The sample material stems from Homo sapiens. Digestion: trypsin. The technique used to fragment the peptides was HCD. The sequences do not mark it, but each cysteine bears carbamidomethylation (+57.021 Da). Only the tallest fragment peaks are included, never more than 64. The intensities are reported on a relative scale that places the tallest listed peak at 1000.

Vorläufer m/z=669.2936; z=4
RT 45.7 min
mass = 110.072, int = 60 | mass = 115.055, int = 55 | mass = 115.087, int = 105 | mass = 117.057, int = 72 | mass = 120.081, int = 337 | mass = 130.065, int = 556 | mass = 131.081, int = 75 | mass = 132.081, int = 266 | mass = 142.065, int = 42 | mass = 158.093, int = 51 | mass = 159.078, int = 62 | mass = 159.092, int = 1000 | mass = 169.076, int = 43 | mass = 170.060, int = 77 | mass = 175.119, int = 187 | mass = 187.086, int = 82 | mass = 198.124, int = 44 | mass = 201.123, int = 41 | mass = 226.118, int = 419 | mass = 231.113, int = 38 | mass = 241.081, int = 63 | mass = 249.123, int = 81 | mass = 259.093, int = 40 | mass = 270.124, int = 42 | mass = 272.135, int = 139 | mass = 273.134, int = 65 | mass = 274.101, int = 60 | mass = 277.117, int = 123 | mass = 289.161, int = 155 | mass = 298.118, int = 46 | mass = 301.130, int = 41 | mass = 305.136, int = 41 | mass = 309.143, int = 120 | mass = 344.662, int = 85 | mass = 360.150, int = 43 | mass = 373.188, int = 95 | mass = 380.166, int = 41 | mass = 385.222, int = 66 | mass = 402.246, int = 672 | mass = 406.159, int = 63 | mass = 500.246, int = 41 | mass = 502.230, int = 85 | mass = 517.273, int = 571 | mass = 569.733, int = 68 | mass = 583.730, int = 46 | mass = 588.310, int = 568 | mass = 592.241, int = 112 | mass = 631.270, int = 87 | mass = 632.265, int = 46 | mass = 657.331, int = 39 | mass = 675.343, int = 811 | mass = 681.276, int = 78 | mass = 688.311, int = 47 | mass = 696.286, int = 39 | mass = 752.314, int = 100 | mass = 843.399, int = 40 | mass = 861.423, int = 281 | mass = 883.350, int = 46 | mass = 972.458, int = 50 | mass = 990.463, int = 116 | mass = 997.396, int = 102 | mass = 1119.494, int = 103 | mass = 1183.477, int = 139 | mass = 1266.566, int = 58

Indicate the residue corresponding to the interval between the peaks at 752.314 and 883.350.
The spacing comes out at 131.036. That corresponds to methionine (M), residue mass 131.040.

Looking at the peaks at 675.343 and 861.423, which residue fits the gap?
With a residue mass of 186.079, tryptophan (W) matches the gap of 186.080.

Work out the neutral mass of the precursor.
The calculation (m/z − 1.00728) × 4 returns 2673.145 Da.

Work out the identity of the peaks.
110.072 (H immonium), 120.081 (F immonium), 131.081 (int. SA-CO), 158.093 (a2), 159.078 (int. SA), 159.092 (W immonium), 175.119 (y1), 198.124 (int. PQ-CO), 226.118 (int. PQ), 241.081 (int. EE-H2O), 249.123 (int. FE-CO), 259.093 (int. EE), 272.135 (y2-NH3), 273.134 (int. NW-CO), 274.101 (int. SAD), 277.117 (int. FE), 289.161 (y2), 301.130 (int. NW), 305.136 (b3-H2O), 373.188 (int. PQF), 380.166 (b4), 385.222 (y3-NH3), 402.246 (y3), 406.159 (int. FEE), 500.246 (y4-NH3), 502.230 (int. PQFE), 517.273 (y4), 583.730 (b11-NH3 2+), 588.310 (y5), 592.241 (b11 2+), 631.270 (int. PQFEE), 657.331 (y6-H2O), 675.343 (y6), 681.276 (b7), 688.311 (b8-CH4SO), 696.286 (b13-NH3 2+), 752.314 (b8), 861.423 (y7), 883.350 (b9), 972.458 (y8-H2O), 990.463 (y8), 997.396 (b10), 1183.477 (b11), 1266.566 (y10)

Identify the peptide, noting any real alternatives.
ANHGPGM[Oxidation]AMNWPQFEEWSADLNR
Assignment confidence: 98%
Runners-up: none close

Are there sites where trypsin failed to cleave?
No missed cleavages.